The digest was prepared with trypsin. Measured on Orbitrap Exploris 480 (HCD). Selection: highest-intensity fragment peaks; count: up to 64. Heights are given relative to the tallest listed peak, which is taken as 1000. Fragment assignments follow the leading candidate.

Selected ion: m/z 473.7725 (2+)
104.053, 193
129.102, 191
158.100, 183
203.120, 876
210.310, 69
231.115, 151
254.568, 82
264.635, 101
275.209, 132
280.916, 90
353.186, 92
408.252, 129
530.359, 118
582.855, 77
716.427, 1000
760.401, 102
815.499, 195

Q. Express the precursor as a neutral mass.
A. The calculation (m/z − 1.00728) × 2 returns 945.530 Da.

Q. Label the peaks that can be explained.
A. 275.209 y2+ +KK, 530.359 y5+ +AIA, 716.427 y7+ +GE, 815.499 y8+ +V, 408.252 y8++, 231.115 b2+ +MV, 129.102 y1-H2O+, 203.120 a2+, 104.053 immonium M

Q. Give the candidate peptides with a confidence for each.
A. MVGEAIAKK (99%)

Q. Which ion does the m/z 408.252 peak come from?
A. m/z 408.252 is y8++: the last 8 residues (VGEAIAKK), charge 2+.

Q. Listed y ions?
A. y2, y5, y7 and y8.